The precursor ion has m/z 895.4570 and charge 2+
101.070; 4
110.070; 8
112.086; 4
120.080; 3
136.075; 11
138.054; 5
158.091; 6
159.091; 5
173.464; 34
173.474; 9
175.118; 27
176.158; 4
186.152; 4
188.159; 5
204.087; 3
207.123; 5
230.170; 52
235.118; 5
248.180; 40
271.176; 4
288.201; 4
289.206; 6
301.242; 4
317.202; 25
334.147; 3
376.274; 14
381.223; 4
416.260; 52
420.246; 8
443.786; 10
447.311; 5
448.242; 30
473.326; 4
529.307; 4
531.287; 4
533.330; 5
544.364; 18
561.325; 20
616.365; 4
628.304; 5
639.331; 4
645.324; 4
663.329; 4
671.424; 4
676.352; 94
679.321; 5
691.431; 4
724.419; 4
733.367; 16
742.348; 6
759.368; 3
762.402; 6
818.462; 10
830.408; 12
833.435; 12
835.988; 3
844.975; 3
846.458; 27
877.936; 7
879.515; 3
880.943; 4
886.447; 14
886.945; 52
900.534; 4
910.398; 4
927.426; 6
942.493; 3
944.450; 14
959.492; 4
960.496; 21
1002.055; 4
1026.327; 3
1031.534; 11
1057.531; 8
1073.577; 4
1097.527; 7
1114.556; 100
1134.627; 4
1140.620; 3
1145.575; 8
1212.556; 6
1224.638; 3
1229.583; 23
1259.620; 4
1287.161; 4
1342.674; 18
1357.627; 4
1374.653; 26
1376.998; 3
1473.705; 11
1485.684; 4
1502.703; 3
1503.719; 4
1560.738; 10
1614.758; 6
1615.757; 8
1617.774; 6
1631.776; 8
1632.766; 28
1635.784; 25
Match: (tmt)-SMLDGLNANNDQLR - 99%
Theoretical neutral mass: 1788.8991 Da
Mass error: +0.2 ppm
Backbone bonds with an ion: 13 of 13
Precursor neutral mass: 1788.899 Da
Order not shown by the fragments: none
Assigned peaks: immonium Q (101.070); immonium R-NH3 (112.086); y1-NH3 (158.091); y1 (175.118); cleaved tag (230.170); y2-NH3 (271.176); y2 (288.201); a1 (289.206); b1 (317.202); y3 (416.260); a2 (420.246); b2 (448.242); y4 (531.287); a3 (533.330); b3 (561.325); y5-NH3 (628.304); y5 (645.324); y12-NH3^2 (663.329); b4 (676.352); b5 (733.367); y6-NH3 (742.348); y6 (759.368); a6 (818.462); y7 (830.408); b6 (846.458); p-H2O^2 (886.447); p-NH3^2 (886.945); y8-NH3 (927.426); b7-H2O (942.493); y8 (944.450); b7 (960.496); b8 (1031.534); y9 (1057.531); y10-NH3 (1097.527); y10 (1114.556); b9 (1145.575); y11-NH3 (1212.556); y11 (1229.583); b10 (1259.620); y12 (1342.674); b11-NH3 (1357.627); b11 (1374.653); y13 (1473.705); b12-NH3 (1485.684); b12 (1502.703)

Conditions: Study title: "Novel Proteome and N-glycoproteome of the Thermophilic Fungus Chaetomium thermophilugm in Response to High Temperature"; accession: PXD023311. Material from Thermochaetoides thermophila was analysed. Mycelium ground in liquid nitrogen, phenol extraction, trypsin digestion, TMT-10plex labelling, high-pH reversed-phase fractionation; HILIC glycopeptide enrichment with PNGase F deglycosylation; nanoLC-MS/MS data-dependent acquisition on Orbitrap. Sample details: strain: CGMCC 3.17990; material: mycelium; medium: CCM medium; time: 3 days growth; temperature: 30, 50 and 55 °C mixed in one TMT set; fraction: 18. Protease used: trypsin. Peptides were fragmented with HCD and the spectra were recorded on Q Exactive Plus.